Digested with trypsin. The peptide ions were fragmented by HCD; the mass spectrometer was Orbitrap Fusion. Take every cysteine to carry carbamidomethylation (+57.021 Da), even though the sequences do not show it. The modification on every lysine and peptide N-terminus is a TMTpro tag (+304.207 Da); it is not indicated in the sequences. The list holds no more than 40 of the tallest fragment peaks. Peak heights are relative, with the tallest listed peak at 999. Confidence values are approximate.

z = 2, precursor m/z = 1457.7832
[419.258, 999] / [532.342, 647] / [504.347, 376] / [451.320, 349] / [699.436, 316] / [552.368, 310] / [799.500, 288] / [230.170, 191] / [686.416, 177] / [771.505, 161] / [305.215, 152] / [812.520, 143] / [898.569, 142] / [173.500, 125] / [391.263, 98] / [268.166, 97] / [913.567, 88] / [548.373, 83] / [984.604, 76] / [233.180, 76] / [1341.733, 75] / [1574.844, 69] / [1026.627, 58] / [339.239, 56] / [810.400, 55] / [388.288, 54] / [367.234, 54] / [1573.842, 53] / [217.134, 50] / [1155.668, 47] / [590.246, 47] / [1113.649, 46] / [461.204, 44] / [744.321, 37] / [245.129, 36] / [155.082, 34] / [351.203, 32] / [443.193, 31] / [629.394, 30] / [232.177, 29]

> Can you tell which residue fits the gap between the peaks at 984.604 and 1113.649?
A difference of 129.045 is observed; it matches glutamate (E), residue mass 129.043.

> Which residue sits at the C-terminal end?
Lysine (K)

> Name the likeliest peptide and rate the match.
1. NLPGLVQEGEPFSEEATLFTK, confident, 99%

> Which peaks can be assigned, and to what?
155.082 int PG | 217.134 int PF-CO | 245.129 int PF | 268.166 int LPG | 305.215 cleaved tag | 367.234 int PGLV | 391.263 a1 | 419.258 b1 | 451.320 y1 | 461.204 int EPFS | 504.347 a2 | 532.342 b2 | 552.368 y2 | 590.246 int PFSEE | 629.394 b3 | 686.416 b4 | 699.436 y3 | 771.505 a5 | 799.500 b5 | 812.520 y4 | 898.569 b6 | 913.567 y5 | 984.604 y6 | 1026.627 b7 | 1113.649 y7 | 1155.668 b8 | 1341.733 b10 | 1573.842 y11 | 1574.844 y11 13C